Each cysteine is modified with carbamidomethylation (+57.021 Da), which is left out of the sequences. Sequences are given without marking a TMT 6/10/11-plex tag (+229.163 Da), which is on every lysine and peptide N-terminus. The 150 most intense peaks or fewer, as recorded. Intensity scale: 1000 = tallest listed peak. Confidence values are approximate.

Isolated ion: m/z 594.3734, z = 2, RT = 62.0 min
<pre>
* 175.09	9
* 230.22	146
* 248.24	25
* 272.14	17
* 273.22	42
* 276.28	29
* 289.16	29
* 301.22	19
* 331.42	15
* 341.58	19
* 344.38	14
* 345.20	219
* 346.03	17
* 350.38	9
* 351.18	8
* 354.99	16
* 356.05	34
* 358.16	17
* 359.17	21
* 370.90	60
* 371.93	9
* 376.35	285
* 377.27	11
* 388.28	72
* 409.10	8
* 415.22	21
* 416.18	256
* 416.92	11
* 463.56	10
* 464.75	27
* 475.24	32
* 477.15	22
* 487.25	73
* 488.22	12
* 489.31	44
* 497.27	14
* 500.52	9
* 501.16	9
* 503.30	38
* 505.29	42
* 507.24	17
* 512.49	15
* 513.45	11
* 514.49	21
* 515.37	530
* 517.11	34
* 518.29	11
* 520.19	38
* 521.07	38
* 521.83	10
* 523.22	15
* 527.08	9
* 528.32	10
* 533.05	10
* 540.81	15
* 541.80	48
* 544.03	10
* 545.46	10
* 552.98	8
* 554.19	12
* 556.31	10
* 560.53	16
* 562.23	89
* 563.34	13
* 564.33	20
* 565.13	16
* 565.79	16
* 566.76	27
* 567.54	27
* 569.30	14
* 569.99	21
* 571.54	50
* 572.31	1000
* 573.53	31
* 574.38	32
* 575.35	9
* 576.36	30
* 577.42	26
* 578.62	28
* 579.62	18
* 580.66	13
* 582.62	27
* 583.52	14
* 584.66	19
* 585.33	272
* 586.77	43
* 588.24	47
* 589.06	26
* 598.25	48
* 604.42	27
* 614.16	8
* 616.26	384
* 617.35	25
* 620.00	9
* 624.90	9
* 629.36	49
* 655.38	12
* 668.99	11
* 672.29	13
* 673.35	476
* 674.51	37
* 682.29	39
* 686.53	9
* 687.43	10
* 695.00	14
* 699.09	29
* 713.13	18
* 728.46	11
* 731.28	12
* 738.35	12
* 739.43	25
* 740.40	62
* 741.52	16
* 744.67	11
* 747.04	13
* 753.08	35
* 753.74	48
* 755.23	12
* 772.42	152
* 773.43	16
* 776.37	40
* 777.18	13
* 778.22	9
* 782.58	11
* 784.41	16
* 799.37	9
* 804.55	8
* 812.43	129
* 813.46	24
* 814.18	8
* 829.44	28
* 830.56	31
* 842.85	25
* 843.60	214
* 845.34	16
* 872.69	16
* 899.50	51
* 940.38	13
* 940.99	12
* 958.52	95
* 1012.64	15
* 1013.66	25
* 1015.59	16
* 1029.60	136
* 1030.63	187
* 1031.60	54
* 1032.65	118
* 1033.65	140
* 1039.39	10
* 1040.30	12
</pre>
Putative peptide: N[+0.9840]AVTPVK
Match probability: 99%
Chemical formula: C48[13C]8H96N10[15N]2O15
Precursor error: -0.4 ppm
Matched intensity: 55%
Bonds covered: 6 of 6
Protein: Cysteine proteinase 3 (PAPYR_4422, A0ABQ8UKC4)
Protein positions: 117-123
Organism: Paratrimastix pyriformis
Assigned peaks:
mz,ion
345.20,b1
359.17,y1-NH3
376.35,y1
377.27,y1 13C
388.28,a2
416.18,b2
475.24,y2
487.25,a3
515.37,b3
572.31,y3
585.33,prec-H2O++
598.25,b4-H2O
616.26,b4
617.35,b4 13C
673.35,y4
674.51,y4 13C
772.42,y5
773.43,y5 13C
812.43,b6
813.46,b6 13C
843.60,y6

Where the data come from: The biological source of the sample is Paratrimastix pyriformis. Sample conditions: material: cells; tmt channels: differential centrifugation subcellular fractions (LOPIT). Peptides were produced with trypsin as the protease. Acquired on Orbitrap Fusion with CID. Fragments were measured at unit resolution, so match them within 0.5 m/z.